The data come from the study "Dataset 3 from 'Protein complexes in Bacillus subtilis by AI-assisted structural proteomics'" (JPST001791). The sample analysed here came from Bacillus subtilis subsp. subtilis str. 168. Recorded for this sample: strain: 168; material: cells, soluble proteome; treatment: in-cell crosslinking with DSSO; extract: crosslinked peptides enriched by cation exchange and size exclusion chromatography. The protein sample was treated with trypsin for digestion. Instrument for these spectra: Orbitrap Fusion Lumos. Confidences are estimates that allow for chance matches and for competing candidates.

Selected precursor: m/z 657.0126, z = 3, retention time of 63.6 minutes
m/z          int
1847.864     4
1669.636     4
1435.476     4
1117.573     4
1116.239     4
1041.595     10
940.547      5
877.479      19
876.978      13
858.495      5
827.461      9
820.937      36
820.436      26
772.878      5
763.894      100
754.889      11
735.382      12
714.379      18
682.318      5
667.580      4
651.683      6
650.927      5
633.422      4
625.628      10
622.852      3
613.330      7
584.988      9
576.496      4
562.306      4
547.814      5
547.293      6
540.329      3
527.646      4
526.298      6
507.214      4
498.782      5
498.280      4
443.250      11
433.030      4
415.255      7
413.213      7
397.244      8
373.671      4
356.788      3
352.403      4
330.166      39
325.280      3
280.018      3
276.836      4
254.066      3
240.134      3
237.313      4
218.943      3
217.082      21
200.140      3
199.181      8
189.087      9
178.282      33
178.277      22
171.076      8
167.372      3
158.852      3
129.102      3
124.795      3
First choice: TDLIGGNQETLLTSIHEK
Certainty: 99%
Calculated monoisotopic mass: 1968.0164 Da | Mass error: -0.2 ppm | From protein: Probable metallo-hydrolase YqgX (yqgX, P54501) | Position in protein: 159-176
Assigned peaks: {"y1-H2O": 129.102, "a2": 189.087, "b2": 217.082, "b3": 330.166, "y3": 413.213, "a4": 415.255, "b4": 443.250, "y4": 526.298, "y15³⁺": 547.293, "y16³⁺": 584.988, "y5": 613.330, "y6": 714.379, "y13²⁺": 735.382, "y14-H2O²⁺": 754.889, "y14²⁺": 763.894, "y15²⁺": 820.436, "y15²⁺ isotope": 820.937, "y7": 827.461, "y16²⁺": 876.978, "y16²⁺ isotope": 877.479, "y8": 940.547, "y9": 1041.595}